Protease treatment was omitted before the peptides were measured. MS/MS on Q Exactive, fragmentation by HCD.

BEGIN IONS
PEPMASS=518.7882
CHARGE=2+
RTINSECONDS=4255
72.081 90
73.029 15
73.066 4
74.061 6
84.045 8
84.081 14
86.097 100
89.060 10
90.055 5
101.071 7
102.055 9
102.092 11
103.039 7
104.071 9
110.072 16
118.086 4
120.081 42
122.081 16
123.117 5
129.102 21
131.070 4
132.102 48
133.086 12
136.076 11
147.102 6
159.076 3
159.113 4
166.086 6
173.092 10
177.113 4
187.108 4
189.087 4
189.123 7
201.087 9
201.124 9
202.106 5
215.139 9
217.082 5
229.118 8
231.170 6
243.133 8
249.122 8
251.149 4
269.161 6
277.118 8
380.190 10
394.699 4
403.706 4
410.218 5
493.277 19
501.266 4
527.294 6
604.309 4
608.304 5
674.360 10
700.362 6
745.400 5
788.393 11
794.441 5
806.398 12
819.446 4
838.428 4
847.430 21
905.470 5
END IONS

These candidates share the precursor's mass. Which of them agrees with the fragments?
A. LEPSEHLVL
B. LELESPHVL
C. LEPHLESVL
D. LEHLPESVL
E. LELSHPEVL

D (LEHLPESVL).

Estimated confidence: confident
Assignments: y1 at 132.10, y2 at 231.17, y7 at 794.44, b2 at 243.13, b3 at 380.19, b4 at 493.28, b7 at 806.40, b7²⁺ at 403.71, b8 at 905.47, b7-H2O at 788.39, b7-H2O²⁺ at 394.70, a2 at 215.14, internal-SV-CO at 159.11, internal-SV at 187.11, internal-ES-CO at 189.09, internal-ES at 217.08, internal-HL at 251.15, imm(V) at 72.08, imm(E-H2O) at 84.05, imm(L/I) at 86.10, imm(E) at 102.06, imm(H) at 110.07